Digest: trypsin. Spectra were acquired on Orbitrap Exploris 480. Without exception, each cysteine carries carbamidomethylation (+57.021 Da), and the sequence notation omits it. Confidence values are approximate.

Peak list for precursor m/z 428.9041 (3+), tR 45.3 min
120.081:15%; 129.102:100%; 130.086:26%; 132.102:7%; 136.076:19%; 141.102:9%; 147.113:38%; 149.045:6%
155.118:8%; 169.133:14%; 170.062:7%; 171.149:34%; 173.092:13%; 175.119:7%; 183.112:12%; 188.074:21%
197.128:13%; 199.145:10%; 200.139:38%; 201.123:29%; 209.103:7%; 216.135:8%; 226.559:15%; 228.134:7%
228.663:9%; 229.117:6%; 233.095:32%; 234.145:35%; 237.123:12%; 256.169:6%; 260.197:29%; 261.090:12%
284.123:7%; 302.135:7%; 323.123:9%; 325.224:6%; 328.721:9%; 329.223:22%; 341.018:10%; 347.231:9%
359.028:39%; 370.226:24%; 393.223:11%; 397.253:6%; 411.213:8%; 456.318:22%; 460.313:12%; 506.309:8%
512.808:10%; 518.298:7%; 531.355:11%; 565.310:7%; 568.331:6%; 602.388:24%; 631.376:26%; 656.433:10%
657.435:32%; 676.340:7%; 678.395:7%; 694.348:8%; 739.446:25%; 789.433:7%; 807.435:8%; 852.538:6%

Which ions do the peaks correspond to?
129.10 y1-H2O
130.09 y1-NH3
147.11 y1
216.14 y2-H2O
233.10 a2
234.15 y2
261.09 b2
284.12 internal-EAT-H2O
302.14 internal-EAT
329.22 y3-H2O
347.23 y3
370.23 y7(2+)
393.22 internal-IHAA
460.31 y4
512.81 y10(2+)
531.36 y5
568.33 y11-H2O(2+)
602.39 y6
739.45 y7
852.54 y8

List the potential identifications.
MEATIHAALLSK
Est. probability: 0.99

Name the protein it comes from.
Phosphotransacetylase (Ferpe_0345, H9UAE3), residues 184 to 195.

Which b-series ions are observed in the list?
b2.

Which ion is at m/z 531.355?
m/z 531.355 represents y5, namely the last 5 residues (ALLSK), charge 1+.